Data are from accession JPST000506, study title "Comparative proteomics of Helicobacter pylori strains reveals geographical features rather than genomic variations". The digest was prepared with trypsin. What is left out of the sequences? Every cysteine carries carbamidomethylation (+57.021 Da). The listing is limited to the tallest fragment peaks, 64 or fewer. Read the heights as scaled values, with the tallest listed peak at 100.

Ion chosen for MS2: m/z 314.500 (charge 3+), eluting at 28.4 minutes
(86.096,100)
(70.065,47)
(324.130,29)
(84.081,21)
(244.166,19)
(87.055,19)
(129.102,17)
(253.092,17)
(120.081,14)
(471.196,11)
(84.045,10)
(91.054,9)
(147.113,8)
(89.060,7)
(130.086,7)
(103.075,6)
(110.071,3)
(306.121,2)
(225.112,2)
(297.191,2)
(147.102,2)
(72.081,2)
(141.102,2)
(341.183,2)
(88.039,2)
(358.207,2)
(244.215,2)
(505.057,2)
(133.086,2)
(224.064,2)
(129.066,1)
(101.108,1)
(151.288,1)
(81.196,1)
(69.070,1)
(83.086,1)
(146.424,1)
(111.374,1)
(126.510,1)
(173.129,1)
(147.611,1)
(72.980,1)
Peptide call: DHAFLNPK
Probability: 99%
Mods: none
Explained intensity: 83%
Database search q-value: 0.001
Neutral mass: 940.478 Da
Order taken from the database: D1-H2
Fragment annotation: 147.11 [y1]; 244.17 [y2]; 358.21 [y3]; 253.09 [b2]; 324.13 [b3]; 471.20 [b4]; 129.10 [y1-H2O]; 130.09 [y1-NH3]; 341.18 [y3-NH3]; 306.12 [b3-H2O]; 88.04 [a1]; 70.07 [imm(P)]; 84.08 [imm(K-NH3)]; 86.10 [imm(L/I)]; 87.06 [imm(N)]; 101.11 [imm(K)]; 110.07 [imm(H)]; 120.08 [imm(F)]